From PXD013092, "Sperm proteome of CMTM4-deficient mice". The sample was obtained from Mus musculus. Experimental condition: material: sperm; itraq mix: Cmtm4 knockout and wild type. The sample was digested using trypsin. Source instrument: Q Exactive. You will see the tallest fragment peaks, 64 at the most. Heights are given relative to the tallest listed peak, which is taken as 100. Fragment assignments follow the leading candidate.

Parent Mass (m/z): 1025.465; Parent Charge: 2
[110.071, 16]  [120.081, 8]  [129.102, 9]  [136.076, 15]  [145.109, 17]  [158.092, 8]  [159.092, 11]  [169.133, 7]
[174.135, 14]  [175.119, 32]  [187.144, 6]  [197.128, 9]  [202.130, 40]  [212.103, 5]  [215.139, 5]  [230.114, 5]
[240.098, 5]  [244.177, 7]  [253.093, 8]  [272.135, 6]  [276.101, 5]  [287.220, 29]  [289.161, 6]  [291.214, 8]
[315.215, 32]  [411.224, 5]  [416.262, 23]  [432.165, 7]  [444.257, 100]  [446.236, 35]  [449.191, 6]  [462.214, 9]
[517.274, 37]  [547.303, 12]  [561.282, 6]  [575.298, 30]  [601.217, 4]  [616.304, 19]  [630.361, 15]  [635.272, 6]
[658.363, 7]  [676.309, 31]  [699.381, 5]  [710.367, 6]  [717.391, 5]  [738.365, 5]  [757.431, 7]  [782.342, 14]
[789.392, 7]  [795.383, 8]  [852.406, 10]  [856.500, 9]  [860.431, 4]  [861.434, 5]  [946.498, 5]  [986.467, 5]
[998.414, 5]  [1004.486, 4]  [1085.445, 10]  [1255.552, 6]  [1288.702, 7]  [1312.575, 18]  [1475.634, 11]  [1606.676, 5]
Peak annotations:
175.119 → y1
289.161 → y2
449.191 → y3
635.272 → y4
782.342 → y5
998.414 → y7
1085.445 → y8
1255.552 → y10
1312.575 → y11
1475.634 → y12
1606.676 → y13
202.130 → b1
315.215 → b2
444.257 → b3
575.298 → b4
738.365 → b5
795.383 → b6
852.406 → b7
158.092 → y1-NH3
272.135 → y2-NH3
432.165 → y3-NH3
174.135 → a1
287.220 → a2
416.262 → a3
547.303 → a4
710.367 → a5
120.081 → imm. F
136.076 → imm. Y
159.092 → imm. W
145.109 → whole tag
Plausible peptides: {"(itraq4)-GLEMYGGLSSEFWC(cam)NR": "99%"}
Modifications: an iTRAQ 4-plex tag on the N-terminus and carbamidomethylation on C14 | Bonds covered: 14 of 15 | Observed mass: 2048.915 Da | Order not shown by the fragments: S10-E11